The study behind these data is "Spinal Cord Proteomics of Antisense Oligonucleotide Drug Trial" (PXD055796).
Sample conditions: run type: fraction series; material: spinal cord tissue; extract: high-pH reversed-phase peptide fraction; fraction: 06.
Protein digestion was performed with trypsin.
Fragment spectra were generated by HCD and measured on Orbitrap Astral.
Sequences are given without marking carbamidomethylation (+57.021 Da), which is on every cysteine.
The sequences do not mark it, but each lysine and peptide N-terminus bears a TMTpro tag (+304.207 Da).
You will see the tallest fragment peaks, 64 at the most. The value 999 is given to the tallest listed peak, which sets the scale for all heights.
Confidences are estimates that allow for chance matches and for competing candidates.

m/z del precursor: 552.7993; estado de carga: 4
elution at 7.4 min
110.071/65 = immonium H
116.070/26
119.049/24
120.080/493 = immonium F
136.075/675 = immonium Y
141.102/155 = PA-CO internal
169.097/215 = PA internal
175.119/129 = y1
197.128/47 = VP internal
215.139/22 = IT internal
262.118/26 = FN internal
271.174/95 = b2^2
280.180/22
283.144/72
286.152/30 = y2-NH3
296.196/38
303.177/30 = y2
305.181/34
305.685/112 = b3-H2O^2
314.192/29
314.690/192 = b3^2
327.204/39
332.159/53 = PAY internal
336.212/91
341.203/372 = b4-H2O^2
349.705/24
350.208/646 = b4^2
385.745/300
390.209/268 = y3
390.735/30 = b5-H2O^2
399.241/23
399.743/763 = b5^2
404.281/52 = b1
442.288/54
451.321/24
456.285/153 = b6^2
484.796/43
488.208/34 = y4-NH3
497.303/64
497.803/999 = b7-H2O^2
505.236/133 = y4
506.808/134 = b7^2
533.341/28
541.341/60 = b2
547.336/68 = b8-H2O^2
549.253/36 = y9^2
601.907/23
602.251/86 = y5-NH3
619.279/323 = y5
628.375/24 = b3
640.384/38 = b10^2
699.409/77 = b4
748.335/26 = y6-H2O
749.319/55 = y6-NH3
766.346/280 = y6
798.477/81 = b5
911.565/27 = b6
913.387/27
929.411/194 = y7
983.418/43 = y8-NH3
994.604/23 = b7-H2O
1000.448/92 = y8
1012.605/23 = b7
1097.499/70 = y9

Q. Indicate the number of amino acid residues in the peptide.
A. Residues: 17.

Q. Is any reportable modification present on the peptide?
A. No, none to report.

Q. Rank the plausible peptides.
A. VHSAVITVPAYFNDSQR
Est. probability: 0.99

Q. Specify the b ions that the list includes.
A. b1, b2, b3, b4, b5, b6, b7 and b10.

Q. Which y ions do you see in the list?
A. y1, y2, y3, y4, y5, y6, y7, y8 and y9.

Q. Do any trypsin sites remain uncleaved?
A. Missed cleavages: none.

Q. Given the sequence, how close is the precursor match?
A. A theoretical m/z of 552.7988 puts the error at +1.0 ppm.